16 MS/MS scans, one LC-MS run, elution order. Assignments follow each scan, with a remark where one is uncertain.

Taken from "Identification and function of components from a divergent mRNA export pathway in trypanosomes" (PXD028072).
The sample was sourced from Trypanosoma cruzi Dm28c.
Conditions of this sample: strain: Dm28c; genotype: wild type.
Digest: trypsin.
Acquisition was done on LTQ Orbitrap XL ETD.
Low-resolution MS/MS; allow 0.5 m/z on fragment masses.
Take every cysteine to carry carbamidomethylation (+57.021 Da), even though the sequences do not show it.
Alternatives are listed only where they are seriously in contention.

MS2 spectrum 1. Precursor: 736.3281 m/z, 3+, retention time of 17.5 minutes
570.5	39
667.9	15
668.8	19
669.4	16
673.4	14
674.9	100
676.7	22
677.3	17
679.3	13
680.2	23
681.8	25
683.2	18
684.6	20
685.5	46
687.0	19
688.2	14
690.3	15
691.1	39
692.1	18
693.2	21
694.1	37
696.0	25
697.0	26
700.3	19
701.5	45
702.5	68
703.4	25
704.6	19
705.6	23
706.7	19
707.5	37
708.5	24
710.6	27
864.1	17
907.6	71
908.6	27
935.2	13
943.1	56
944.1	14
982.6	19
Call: ANHASGQSEADGSKNDGAEHPK
Conf.: 60%
Peak annotations:
570.5	39	y11++
667.9	15	?
668.8	19	?
669.4	16	?
673.4	14	?
674.9	100	y20+++
676.7	22	?
677.3	17	?
679.3	13	?
680.2	23	?
681.8	25	?
683.2	18	?
684.6	20	?
685.5	46	?
687.0	19	?
688.2	14	?
690.3	15	?
691.1	39	?
692.1	18	?
693.2	21	?
694.1	37	?
696.0	25	?
697.0	26	?
700.3	19	?
701.5	45	?
702.5	68	?
703.4	25	?
704.6	19	?
705.6	23	?
706.7	19	?
707.5	37	?
708.5	24	?
710.6	27	?
864.1	17	y17++
907.6	71	y18++
908.6	27	?
935.2	13	?
943.1	56	y19++
944.1	14	?
982.6	19	b20++

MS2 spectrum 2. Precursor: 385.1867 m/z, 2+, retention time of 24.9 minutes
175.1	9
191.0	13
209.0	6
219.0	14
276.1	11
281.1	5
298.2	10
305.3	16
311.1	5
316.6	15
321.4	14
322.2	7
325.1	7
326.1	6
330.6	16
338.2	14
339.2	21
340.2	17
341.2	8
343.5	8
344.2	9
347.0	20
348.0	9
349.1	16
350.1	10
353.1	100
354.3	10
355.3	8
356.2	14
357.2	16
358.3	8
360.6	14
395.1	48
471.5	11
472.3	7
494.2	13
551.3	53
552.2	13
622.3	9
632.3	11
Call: M[Oxidation]AGVGYR
Conf.: 99%
Formula: C32H52N10O10S
Theoretical neutral mass: 768.3589 Da
Precursor error: -0.0 ppm
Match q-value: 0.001
Peak annotations:
175.1	9	y1+
191.0	13	a2+
209.0	6	?
219.0	14	b2+
276.1	11	b3+
281.1	5	?
298.2	10	?
305.3	16	?
311.1	5	?
316.6	15	?
321.4	14	?
322.2	7	?
325.1	7	?
326.1	6	?
330.6	16	?
338.2	14	y2+
339.2	21	?
340.2	17	?
341.2	8	?
343.5	8	?
344.2	9	?
347.0	20	?
348.0	9	?
349.1	16	?
350.1	10	?
353.1	100	?
354.3	10	?
355.3	8	?
356.2	14	?
357.2	16	b4-H2O+
358.3	8	?
360.6	14	?
395.1	48	y3+
471.5	11	?
472.3	7	?
494.2	13	y4+
551.3	53	y5+
552.2	13	y5+ iso1
622.3	9	y6+
632.3	11	?

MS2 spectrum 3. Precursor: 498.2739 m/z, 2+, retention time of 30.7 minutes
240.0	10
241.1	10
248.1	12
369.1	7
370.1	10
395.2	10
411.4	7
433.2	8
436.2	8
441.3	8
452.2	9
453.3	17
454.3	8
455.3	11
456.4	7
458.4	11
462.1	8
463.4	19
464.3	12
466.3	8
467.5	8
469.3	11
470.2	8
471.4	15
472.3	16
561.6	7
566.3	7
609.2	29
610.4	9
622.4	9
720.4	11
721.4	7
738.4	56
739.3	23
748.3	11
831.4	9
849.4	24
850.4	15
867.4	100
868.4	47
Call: KEELTFTK
Conf.: 99%
Formula: C45H74N10O15
Theoretical neutral mass: 994.5335 Da
Precursor error: -0.3 ppm
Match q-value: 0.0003
Peak annotations:
240.0	10	b2-H2O+
241.1	10	b2-NH3+
248.1	12	y2+
369.1	7	b3-H2O+
370.1	10	b3-NH3+
395.2	10	y3+
411.4	7	?
433.2	8	?
436.2	8	?
441.3	8	?
452.2	9	?
453.3	17	?
454.3	8	?
455.3	11	?
456.4	7	?
458.4	11	?
462.1	8	?
463.4	19	?
464.3	12	?
466.3	8	?
467.5	8	?
469.3	11	?
470.2	8	?
471.4	15	?
472.3	16	a4+
561.6	7	?
566.3	7	?
609.2	29	y5+
610.4	9	?
622.4	9	?
720.4	11	y6-H2O+ or a6+
721.4	7	?
738.4	56	y6+
739.3	23	y6+ iso1
748.3	11	b6+
831.4	9	b7-H2O+
849.4	24	b7+
850.4	15	?
867.4	100	y7+
868.4	47	y7+ iso1

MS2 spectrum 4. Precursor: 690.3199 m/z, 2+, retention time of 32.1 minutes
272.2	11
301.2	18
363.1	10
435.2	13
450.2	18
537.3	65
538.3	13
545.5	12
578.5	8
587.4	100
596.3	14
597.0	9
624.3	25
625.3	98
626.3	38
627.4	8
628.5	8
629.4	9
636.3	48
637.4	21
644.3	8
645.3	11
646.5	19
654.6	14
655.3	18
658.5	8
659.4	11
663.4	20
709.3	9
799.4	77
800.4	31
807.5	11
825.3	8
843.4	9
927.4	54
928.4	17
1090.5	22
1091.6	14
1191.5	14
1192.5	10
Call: STTYQYVSSSEK
Conf.: 99%
Formula: C59H90N14O24
Theoretical neutral mass: 1378.6252 Da
Precursor error: +0.0 ppm
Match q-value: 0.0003
Peak annotations:
272.2	11	b3-H2O+
301.2	18	?
363.1	10	y3+
435.2	13	b4-H2O+
450.2	18	y4+
537.3	65	y5+
538.3	13	y5+ iso1
545.5	12	?
578.5	8	?
587.4	100	y10-H2O++
596.3	14	y10++
597.0	9	?
624.3	25	?
625.3	98	?
626.3	38	?
627.4	8	?
628.5	8	?
629.4	9	?
636.3	48	y6+
637.4	21	y6+ iso1
644.3	8	?
645.3	11	?
646.5	19	?
654.6	14	?
655.3	18	?
658.5	8	?
659.4	11	?
663.4	20	?
709.3	9	?
799.4	77	y7+
800.4	31	y7+ iso1
807.5	11	?
825.3	8	b7-H2O+
843.4	9	b7+
927.4	54	y8+
928.4	17	y8+ iso1
1090.5	22	y9+
1091.6	14	y9+ iso1
1191.5	14	y10+
1192.5	10	y10+ iso1

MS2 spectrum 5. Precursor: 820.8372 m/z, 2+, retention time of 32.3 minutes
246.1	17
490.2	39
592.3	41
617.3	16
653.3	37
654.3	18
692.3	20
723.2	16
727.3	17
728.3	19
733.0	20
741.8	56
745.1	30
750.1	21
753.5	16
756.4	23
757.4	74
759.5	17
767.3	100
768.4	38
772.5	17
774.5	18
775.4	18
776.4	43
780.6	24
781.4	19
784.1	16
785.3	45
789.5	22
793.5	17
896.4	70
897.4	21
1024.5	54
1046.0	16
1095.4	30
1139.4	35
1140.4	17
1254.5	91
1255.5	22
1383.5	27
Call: ASVEDDQENYEDAR
Conf.: 99%
Formula: C65H97N19O31
Theoretical neutral mass: 1639.6598 Da
Precursor error: +0.0 ppm
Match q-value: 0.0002
Peak annotations:
246.1	17	y2+
490.2	39	y4+
592.3	41	?
617.3	16	b6+
653.3	37	y5+
654.3	18	y5+ iso1
692.3	20	y11++
723.2	16	?
727.3	17	b7-H2O+
728.3	19	b7-NH3+
733.0	20	y12-H2O++
741.8	56	y12++
745.1	30	?
750.1	21	?
753.5	16	?
756.4	23	?
757.4	74	?
759.5	17	?
767.3	100	y6+
768.4	38	y6+ iso1
772.5	17	?
774.5	18	?
775.4	18	?
776.4	43	y13-H2O++
780.6	24	?
781.4	19	?
784.1	16	?
785.3	45	y13++
789.5	22	?
793.5	17	?
896.4	70	y7+
897.4	21	y7+ iso1
1024.5	54	y8+
1046.0	16	?
1095.4	30	?
1139.4	35	y9+
1140.4	17	y9+ iso1
1254.5	91	y10+
1255.5	22	y10+ iso1
1383.5	27	y11+

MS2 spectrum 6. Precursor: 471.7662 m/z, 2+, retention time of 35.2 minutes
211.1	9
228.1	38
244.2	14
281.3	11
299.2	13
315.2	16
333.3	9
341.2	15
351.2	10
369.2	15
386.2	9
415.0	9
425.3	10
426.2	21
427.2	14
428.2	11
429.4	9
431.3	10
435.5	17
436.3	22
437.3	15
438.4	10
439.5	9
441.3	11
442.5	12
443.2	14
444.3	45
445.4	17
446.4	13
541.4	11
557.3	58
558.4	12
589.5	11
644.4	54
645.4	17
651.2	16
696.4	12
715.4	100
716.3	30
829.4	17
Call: LNASLEAPK
Conf.: 99%
Formula: C41H71N11O14
Theoretical neutral mass: 941.5182 Da
Precursor error: -0.4 ppm
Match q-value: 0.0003
Peak annotations:
211.1	9	b2-NH3+
228.1	38	b2+
244.2	14	y2+
281.3	11	?
299.2	13	b3+
315.2	16	y3+
333.3	9	?
341.2	15	?
351.2	10	?
369.2	15	b4-NH3+
386.2	9	b4+
415.0	9	?
425.3	10	?
426.2	21	y4-H2O+
427.2	14	?
428.2	11	?
429.4	9	?
431.3	10	?
435.5	17	?
436.3	22	?
437.3	15	?
438.4	10	?
439.5	9	?
441.3	11	?
442.5	12	?
443.2	14	?
444.3	45	y4+
445.4	17	y4+ iso1
446.4	13	?
541.4	11	?
557.3	58	y5+
558.4	12	y5+ iso1
589.5	11	?
644.4	54	y6+
645.4	17	y6+ iso1
651.2	16	?
696.4	12	?
715.4	100	y7+
716.3	30	y7+ iso1
829.4	17	y8+

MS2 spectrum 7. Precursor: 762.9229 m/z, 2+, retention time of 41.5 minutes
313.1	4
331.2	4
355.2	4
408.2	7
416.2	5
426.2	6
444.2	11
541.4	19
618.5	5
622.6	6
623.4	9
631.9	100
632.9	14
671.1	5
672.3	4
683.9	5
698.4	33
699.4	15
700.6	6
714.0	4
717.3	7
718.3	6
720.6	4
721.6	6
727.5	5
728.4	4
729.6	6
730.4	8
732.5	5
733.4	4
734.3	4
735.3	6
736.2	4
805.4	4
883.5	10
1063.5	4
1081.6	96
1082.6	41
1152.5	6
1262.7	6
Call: IASTAPTPNAAALAAGK
Conf.: 90%
Formula: C66H113N19O22
Theoretical neutral mass: 1523.8308 Da
Precursor error: +0.3 ppm
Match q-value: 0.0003
Peak annotations:
313.1	4	?
331.2	4	?
355.2	4	b4-H2O+
408.2	7	?
416.2	5	a5+
426.2	6	b5-H2O+
444.2	11	b5+
541.4	19	b6+ or y12++
618.5	5	?
622.6	6	?
623.4	9	?
631.9	100	?
632.9	14	?
671.1	5	?
672.3	4	?
683.9	5	?
698.4	33	?
699.4	15	?
700.6	6	?
714.0	4	?
717.3	7	?
718.3	6	?
720.6	4	?
721.6	6	?
727.5	5	?
728.4	4	?
729.6	6	?
730.4	8	?
732.5	5	?
733.4	4	?
734.3	4	?
735.3	6	?
736.2	4	?
805.4	4	?
883.5	10	y10+
1063.5	4	y12-H2O+
1081.6	96	y12+
1082.6	41	y12+ iso1
1152.5	6	y13+
1262.7	6	?

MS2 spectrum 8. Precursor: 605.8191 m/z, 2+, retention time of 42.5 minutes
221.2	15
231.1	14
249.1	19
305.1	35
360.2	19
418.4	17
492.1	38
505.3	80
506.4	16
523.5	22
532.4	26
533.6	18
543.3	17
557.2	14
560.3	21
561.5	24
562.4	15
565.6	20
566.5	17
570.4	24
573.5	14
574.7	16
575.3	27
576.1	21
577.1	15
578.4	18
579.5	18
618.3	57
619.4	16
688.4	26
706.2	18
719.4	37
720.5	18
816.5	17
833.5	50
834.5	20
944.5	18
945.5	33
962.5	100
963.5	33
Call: FTENTISITGK
Conf.: 99%
Formula: C53H87N13O19
Theoretical neutral mass: 1209.6241 Da
Precursor error: -0.4 ppm
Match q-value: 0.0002
Peak annotations:
221.2	15	a2+
231.1	14	b2-H2O+
249.1	19	b2+
305.1	35	y3+
360.2	19	b3-H2O+
418.4	17	y4+
492.1	38	b4+
505.3	80	y5+
506.4	16	y5+ iso1
523.5	22	?
532.4	26	y10++
533.6	18	?
543.3	17	?
557.2	14	?
560.3	21	?
561.5	24	?
562.4	15	?
565.6	20	?
566.5	17	?
570.4	24	?
573.5	14	?
574.7	16	?
575.3	27	b5-H2O+
576.1	21	?
577.1	15	?
578.4	18	?
579.5	18	?
618.3	57	y6+
619.4	16	y6+ iso1
688.4	26	b6-H2O+
706.2	18	?
719.4	37	y7+
720.5	18	y7+ iso1
816.5	17	y8-NH3+
833.5	50	y8+
834.5	20	y8+ iso1
944.5	18	y9-H2O+
945.5	33	y9-NH3+
962.5	100	y9+
963.5	33	y9+ iso1

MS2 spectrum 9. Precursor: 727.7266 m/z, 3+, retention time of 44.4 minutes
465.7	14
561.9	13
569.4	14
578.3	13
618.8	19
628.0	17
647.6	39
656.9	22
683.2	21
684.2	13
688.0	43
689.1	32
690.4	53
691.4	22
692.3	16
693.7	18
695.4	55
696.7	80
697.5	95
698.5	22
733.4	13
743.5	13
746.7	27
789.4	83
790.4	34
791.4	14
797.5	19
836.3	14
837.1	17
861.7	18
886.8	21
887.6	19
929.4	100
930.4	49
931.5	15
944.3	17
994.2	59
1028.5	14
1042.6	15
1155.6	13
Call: KTFPHLEVVAGNVVTQDQAK
Conf.: 60%
Peak annotations:
465.7	14	?
561.9	13	b10++
569.4	14	?
578.3	13	?
618.8	19	?
628.0	17	?
647.6	39	b12++
656.9	22	?
683.2	21	?
684.2	13	?
688.0	43	b13-H2O++
689.1	32	?
690.4	53	y6+
691.4	22	y6+ iso1
692.3	16	?
693.7	18	?
695.4	55	?
696.7	80	b13++
697.5	95	?
698.5	22	?
733.4	13	?
743.5	13	?
746.7	27	b14++
789.4	83	y7+
790.4	34	y7+ iso1
791.4	14	?
797.5	19	?
836.3	14	?
837.1	17	?
861.7	18	?
886.8	21	?
887.6	19	?
929.4	100	?
930.4	49	?
931.5	15	?
944.3	17	?
994.2	59	?
1028.5	14	?
1042.6	15	?
1155.6	13	?

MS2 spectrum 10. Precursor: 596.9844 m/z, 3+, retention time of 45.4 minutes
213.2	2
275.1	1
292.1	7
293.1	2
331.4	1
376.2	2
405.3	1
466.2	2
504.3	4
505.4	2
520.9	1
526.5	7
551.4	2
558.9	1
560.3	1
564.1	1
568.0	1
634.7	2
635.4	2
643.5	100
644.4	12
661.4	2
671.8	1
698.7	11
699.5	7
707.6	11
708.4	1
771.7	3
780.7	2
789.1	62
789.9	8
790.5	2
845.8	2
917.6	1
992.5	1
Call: VLYQPSVNNLSHVYR
Conf.: 90%
Formula: C81H125N23O23
Theoretical neutral mass: 1787.9319 Da
Precursor error: -0.3 ppm
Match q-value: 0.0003
Peak annotations:
213.2	2	?
275.1	1	?
292.1	7	?
293.1	2	?
331.4	1	?
376.2	2	?
405.3	1	?
466.2	2	?
504.3	4	b4+
505.4	2	?
520.9	1	?
526.5	7	y13+++
551.4	2	?
558.9	1	?
560.3	1	?
564.1	1	?
568.0	1	?
634.7	2	?
635.4	2	?
643.5	100	y11++
644.4	12	?
661.4	2	?
671.8	1	?
698.7	11	y12-H2O++ or y12-NH3++
699.5	7	?
707.6	11	y12++
708.4	1	?
771.7	3	?
780.7	2	?
789.1	62	y13++
789.9	8	?
790.5	2	?
845.8	2	y14++
917.6	1	?
992.5	1	?

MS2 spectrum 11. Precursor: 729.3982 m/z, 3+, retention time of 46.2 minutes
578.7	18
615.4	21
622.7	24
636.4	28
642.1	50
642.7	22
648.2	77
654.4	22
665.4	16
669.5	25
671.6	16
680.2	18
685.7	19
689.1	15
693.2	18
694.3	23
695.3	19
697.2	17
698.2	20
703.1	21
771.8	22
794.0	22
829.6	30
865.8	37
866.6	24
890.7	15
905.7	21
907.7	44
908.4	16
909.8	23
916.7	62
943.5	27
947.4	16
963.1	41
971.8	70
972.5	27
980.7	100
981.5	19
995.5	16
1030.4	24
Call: LLQTGRPVAGYSNTPELLEK
Conf.: 90%
Formula: C97H160N26O31
Theoretical neutral mass: 2185.1743 Da
Precursor error: -0.7 ppm
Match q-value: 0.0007
Peak annotations:
578.7	18	?
615.4	21	?
622.7	24	b12++
636.4	28	?
642.1	50	?
642.7	22	?
648.2	77	?
654.4	22	?
665.4	16	?
669.5	25	b6+
671.6	16	?
680.2	18	?
685.7	19	?
689.1	15	?
693.2	18	?
694.3	23	?
695.3	19	?
697.2	17	?
698.2	20	?
703.1	21	?
771.8	22	?
794.0	22	?
829.6	30	y7+
865.8	37	b8+
866.6	24	b8+ iso1
890.7	15	?
905.7	21	?
907.7	44	?
908.4	16	?
909.8	23	?
916.7	62	y17++
943.5	27	y8+
947.4	16	?
963.1	41	?
971.8	70	?
972.5	27	?
980.7	100	y18++
981.5	19	?
995.5	16	?
1030.4	24	?

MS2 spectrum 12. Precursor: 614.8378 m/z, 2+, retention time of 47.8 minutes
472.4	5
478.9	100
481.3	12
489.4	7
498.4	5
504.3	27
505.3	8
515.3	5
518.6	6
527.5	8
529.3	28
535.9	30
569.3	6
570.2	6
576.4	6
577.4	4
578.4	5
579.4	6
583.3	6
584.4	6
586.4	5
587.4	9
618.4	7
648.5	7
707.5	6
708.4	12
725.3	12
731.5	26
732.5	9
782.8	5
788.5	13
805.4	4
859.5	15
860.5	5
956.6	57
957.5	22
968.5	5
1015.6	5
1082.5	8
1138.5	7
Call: TGNPQLNPFIK
Conf.: 99%
Formula: C56H89N15O16
Theoretical neutral mass: 1227.6612 Da
Precursor error: -0.1 ppm
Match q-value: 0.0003
Peak annotations:
472.4	5	?
478.9	100	y8++
481.3	12	b5-NH3+
489.4	7	?
498.4	5	b5+
504.3	27	y4+
505.3	8	y4+ iso1
515.3	5	?
518.6	6	?
527.5	8	?
529.3	28	?
535.9	30	y9++
569.3	6	?
570.2	6	?
576.4	6	?
577.4	4	?
578.4	5	?
579.4	6	?
583.3	6	a6+
584.4	6	?
586.4	5	?
587.4	9	?
618.4	7	y5+
648.5	7	?
707.5	6	?
708.4	12	b7-NH3+
725.3	12	b7+
731.5	26	y6+
732.5	9	y6+ iso1
782.8	5	?
788.5	13	?
805.4	4	b8-NH3+
859.5	15	y7+
860.5	5	y7+ iso1
956.6	57	y8+
957.5	22	y8+ iso1
968.5	5	?
1015.6	5	?
1082.5	8	b10+
1138.5	7	?

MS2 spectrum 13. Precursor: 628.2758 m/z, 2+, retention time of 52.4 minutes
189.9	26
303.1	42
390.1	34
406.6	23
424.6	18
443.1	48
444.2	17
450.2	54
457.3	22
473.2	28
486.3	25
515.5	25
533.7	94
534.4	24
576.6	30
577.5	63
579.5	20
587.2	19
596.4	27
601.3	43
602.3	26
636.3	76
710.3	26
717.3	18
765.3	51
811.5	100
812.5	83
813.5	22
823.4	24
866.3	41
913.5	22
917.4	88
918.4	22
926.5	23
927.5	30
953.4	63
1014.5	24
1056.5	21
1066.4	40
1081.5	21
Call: [Acetyl]-M[Oxidation]LSTEWM[Oxidation]QR
Conf.: 99%
Formula: C52H82N14O18S2
Theoretical neutral mass: 1254.5373 Da
Precursor error: -0.2 ppm
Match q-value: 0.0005
Peak annotations:
189.9	26	b1+
303.1	42	y2+ or b2+
390.1	34	b3+
406.6	23	?
424.6	18	?
443.1	48	?
444.2	17	?
450.2	54	y3+
457.3	22	?
473.2	28	b4-H2O+
486.3	25	?
515.5	25	?
533.7	94	y8++
534.4	24	?
576.6	30	?
577.5	63	?
579.5	20	?
587.2	19	?
596.4	27	?
601.3	43	?
602.3	26	?
636.3	76	y4+
710.3	26	?
717.3	18	?
765.3	51	y5+
811.5	100	?
812.5	83	?
813.5	22	?
823.4	24	?
866.3	41	y6+
913.5	22	?
917.4	88	?
918.4	22	?
926.5	23	?
927.5	30	?
953.4	63	y7+
1014.5	24	?
1056.5	21	?
1066.4	40	y8+
1081.5	21	b8+

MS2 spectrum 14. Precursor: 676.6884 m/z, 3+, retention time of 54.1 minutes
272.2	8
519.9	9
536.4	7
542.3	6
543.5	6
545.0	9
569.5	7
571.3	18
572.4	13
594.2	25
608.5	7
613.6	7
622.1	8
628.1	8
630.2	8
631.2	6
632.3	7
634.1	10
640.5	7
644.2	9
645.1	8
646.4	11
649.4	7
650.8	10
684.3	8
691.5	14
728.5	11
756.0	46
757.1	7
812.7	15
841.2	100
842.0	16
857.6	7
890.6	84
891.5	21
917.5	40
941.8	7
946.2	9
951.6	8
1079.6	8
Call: FTVGLEDLDLAGHSELRR
Conf.: 90%
Formula: C88H142N26O29
Theoretical neutral mass: 2027.0436 Da
Precursor error: -0.1 ppm
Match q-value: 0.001
Peak annotations:
272.2	8	?
519.9	9	y9++
536.4	7	?
542.3	6	?
543.5	6	?
545.0	9	?
569.5	7	?
571.3	18	?
572.4	13	?
594.2	25	y16+++
608.5	7	?
613.6	7	?
622.1	8	?
628.1	8	?
630.2	8	?
631.2	6	?
632.3	7	?
634.1	10	y11++
640.5	7	?
644.2	9	?
645.1	8	?
646.4	11	?
649.4	7	?
650.8	10	?
684.3	8	?
691.5	14	y12++
728.5	11	b14++
756.0	46	y13++
757.1	7	?
812.7	15	y14++
841.2	100	y15++
842.0	16	?
857.6	7	b8-H2O+
890.6	84	y16++
891.5	21	?
917.5	40	?
941.8	7	?
946.2	9	?
951.6	8	?
1079.6	8	?

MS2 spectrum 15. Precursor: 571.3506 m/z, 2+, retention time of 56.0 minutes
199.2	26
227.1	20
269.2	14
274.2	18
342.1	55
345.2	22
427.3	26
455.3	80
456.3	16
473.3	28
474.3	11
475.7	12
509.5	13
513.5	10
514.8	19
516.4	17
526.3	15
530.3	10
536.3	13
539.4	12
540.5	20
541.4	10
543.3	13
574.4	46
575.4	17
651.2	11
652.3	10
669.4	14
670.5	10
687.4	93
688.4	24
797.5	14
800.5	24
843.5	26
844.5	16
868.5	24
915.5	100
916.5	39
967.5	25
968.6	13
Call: IIDLITQAVR
Conf.: 99%
Formula: C51H92N14O15
Theoretical neutral mass: 1140.6867 Da
Precursor error: -0.0 ppm
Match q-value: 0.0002
Peak annotations:
199.2	26	a2+
227.1	20	b2+
269.2	14	?
274.2	18	y2+
342.1	55	b3+
345.2	22	y3+
427.3	26	a4+
455.3	80	b4+
456.3	16	?
473.3	28	y4+
474.3	11	y4+ iso1
475.7	12	?
509.5	13	?
513.5	10	?
514.8	19	y9++
516.4	17	?
526.3	15	?
530.3	10	?
536.3	13	?
539.4	12	?
540.5	20	?
541.4	10	?
543.3	13	?
574.4	46	y5+
575.4	17	y5+ iso1
651.2	11	?
652.3	10	?
669.4	14	b6+
670.5	10	?
687.4	93	y6+
688.4	24	y6+ iso1
797.5	14	b7+
800.5	24	y7+
843.5	26	?
844.5	16	?
868.5	24	b8+
915.5	100	y8+
916.5	39	y8+ iso1
967.5	25	b9+
968.6	13	b9+ iso1

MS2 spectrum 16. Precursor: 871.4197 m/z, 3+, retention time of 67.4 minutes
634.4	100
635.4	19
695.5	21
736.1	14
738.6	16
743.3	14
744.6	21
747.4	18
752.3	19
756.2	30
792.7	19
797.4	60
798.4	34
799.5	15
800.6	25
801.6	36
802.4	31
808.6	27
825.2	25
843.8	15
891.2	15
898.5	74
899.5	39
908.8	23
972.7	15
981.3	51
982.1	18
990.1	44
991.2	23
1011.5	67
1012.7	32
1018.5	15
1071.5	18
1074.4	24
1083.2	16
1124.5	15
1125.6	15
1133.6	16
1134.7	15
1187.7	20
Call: DLVPHVFDGFNSCILTYGQTGSGK
Conf.: 90%
Formula: C116H174N30O37S
Theoretical neutral mass: 2611.2377 Da
Precursor error: -0.2 ppm
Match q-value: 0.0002
Peak annotations:
634.4	100	y7+
635.4	19	y7+ iso1
695.5	21	?
736.1	14	?
738.6	16	?
743.3	14	y14++
744.6	21	?
747.4	18	?
752.3	19	?
756.2	30	?
792.7	19	?
797.4	60	y8+
798.4	34	y8+ iso1
799.5	15	?
800.6	25	?
801.6	36	b14++
802.4	31	?
808.6	27	?
825.2	25	?
843.8	15	?
891.2	15	?
898.5	74	y9+
899.5	39	y9+ iso1
908.8	23	b16++
972.7	15	?
981.3	51	?
982.1	18	?
990.1	44	b17++
991.2	23	?
1011.5	67	y10+
1012.7	32	y10+ iso1
1018.5	15	b18++
1071.5	18	?
1074.4	24	?
1083.2	16	?
1124.5	15	?
1125.6	15	?
1133.6	16	?
1134.7	15	?
1187.7	20	?